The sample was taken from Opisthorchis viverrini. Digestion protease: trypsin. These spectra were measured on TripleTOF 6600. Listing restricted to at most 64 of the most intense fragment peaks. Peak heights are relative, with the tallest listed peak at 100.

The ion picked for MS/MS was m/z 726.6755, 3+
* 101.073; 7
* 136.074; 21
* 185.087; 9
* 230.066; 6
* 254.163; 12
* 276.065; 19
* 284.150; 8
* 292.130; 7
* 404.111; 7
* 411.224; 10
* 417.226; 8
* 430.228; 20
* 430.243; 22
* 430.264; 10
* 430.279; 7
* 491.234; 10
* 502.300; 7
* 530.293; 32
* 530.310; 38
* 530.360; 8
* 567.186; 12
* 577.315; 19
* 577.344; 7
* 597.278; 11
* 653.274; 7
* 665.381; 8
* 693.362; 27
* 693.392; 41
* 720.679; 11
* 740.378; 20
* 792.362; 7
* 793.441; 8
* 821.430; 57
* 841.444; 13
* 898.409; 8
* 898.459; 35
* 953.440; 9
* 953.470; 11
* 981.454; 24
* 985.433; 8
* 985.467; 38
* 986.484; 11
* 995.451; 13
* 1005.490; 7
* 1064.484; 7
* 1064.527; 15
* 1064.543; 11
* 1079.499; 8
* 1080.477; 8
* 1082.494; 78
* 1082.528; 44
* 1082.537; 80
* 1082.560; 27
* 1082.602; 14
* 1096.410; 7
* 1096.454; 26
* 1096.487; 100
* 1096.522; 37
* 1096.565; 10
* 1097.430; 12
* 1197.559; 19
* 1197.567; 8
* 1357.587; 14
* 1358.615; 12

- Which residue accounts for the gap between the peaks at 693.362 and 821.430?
  Peak-to-peak difference 128.068; matches glutamine (Q), residue mass 128.059.

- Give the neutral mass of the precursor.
  2177.005 Da = 3 × (m/z − 1.00728).

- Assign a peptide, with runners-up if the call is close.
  {"RPYLYQC[Carbamidomethyl]DPSGTYFPWK": "99%"}

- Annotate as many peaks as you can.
  b8 = 1096.487; b6 = 821.430; y9 = 1082.528; b4 = 530.310; y8 = 985.467; y7 = 898.459; b5 = 693.362; b7 = 981.454; y3 = 430.243; Imm-Y = 136.074; y5 = 740.378; y10 = 1197.559; C[Carbamidomethyl]D internal = 276.065; y4 = 577.315; y9-H2O = 1064.527; y11 = 1357.587; y6 = 841.444; YQC[Carbamidomethyl]D internal = 567.186; b2 = 254.163; a7 = 953.470; y8 M+1 = 986.484; prec-H2O+++ = 720.679; b9++ = 597.278; b6++ = 411.224; b7++ = 491.234; a5 = 665.381; b3 = 417.226; a6 = 793.441; Imm-Q = 101.073; YQ internal = 292.130; b13-H2O++ = 792.362

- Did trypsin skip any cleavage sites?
  Missed cleavages: none.